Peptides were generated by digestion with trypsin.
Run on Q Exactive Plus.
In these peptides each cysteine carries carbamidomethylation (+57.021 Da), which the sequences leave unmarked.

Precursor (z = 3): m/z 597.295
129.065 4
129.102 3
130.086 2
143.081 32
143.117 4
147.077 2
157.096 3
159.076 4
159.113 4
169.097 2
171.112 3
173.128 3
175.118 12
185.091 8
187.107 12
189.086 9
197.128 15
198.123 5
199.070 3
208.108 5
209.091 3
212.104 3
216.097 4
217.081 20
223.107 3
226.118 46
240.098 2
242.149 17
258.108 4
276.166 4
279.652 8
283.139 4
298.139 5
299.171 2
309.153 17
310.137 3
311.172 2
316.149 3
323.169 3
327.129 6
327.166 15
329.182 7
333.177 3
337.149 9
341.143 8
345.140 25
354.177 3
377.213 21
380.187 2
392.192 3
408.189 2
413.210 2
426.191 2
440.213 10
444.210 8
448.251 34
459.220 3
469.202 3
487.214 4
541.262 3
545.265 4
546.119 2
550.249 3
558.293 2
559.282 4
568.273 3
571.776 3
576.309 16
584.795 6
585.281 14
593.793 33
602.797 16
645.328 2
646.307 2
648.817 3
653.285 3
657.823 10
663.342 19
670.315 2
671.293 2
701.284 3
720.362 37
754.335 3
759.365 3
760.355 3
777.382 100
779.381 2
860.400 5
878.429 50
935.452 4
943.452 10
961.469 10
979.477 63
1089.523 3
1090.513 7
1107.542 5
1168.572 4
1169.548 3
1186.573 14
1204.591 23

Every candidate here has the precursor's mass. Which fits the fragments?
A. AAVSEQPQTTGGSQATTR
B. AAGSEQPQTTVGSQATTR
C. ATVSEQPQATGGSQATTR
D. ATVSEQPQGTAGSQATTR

Best fit: A

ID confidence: 99%
Explained peaks:
143.081,b2+
143.117,internal-AV-CO
159.076,internal-TG
159.113,internal-VS-CO
169.097,internal-VS-H2O
171.112,internal-AV
175.118,y1+
187.107,internal-VS
189.086,internal-SE-CO
198.123,internal-QP-CO
199.070,internal-SE-H2O
216.097,internal-SQ
217.081,internal-SE
226.118,internal-QP
240.098,internal-EQ-H2O
242.149,b3+
258.108,internal-EQ
276.166,y2+
279.652,y5-H2O++
298.139,internal-VSE-H2O
309.153,internal-PQT-H2O
311.172,b4-H2O+
316.149,internal-VSE
323.169,y6-H2O++
327.129,internal-SEQ-H2O
327.166,internal-PQT
329.182,b4+
345.140,internal-SEQ
354.177,internal-QPQ
377.213,y3+
380.187,y8-H2O++
440.213,b5-H2O+
444.210,internal-VSEQ
448.251,y4+
545.265,y11-H2O++
558.293,y5-H2O+
559.282,y5-NH3+
568.273,b6-H2O+
576.309,y5+
593.793,y12-H2O++
602.797,y12++
645.328,y6-H2O+
646.307,y6-NH3+
657.823,y13-H2O++
663.342,y6+
720.362,y7+
759.365,y8-H2O+
760.355,y8-NH3+
777.382,y8+
878.429,y9+
961.469,y10-H2O+
979.477,y10+
1089.523,y11-H2O+
1090.513,y11-NH3+
1107.542,y11+
1186.573,y12-H2O+
1204.591,y12+